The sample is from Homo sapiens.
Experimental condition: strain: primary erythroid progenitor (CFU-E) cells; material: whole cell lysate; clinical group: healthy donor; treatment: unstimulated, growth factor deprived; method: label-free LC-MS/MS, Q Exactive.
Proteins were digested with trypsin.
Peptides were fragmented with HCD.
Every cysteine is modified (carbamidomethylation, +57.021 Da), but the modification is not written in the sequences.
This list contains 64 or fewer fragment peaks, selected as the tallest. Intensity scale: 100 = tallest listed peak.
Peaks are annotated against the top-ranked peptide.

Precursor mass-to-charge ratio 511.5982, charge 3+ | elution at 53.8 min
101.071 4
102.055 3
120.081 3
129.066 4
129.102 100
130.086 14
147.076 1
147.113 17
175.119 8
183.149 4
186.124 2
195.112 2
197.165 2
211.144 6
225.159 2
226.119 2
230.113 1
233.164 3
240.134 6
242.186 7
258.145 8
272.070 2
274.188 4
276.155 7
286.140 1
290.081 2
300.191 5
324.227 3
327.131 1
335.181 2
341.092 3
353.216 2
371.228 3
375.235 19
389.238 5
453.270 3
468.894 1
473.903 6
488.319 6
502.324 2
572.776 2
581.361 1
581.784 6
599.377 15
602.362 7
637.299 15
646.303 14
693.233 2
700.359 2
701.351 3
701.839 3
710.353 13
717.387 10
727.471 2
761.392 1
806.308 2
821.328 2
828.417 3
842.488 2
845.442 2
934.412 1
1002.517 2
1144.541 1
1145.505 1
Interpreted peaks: 101.07 is immonium Q, 102.06 is immonium E, 175.12 is y1, 225.16 is b2-NH3, 242.19 is b2, 274.19 is y2, 353.22 is b3-H2O, 371.23 is b3, 375.24 is y3, 473.90 is y12^3, 488.32 is y4, 572.78 is y10-H2O^2, 581.78 is y10^2, 602.36 is y5, 637.30 is y11-H2O^2, 646.30 is y11^2, 700.36 is y6-NH3, 701.35 is y12-H2O^2, 701.84 is y12-NH3^2, 710.35 is y12^2, 717.39 is y6, 828.42 is y7-NH3, 845.44 is y7, 1144.54 is y10-H2O
Potential peptides:
  LKESQ(+0.98)TQDNITVR (0.85)
  something unlisted (0.15)
Modifications: deamidation on Q5; Error: -7.4 ppm; Protein: Regulator of nonsense transcripts 1 (UPF1, Q92900); Residues: 320-332; Organism: Homo sapiens; Neutral mass: 1531.773 Da; Residues the ladder does not order: S4-T6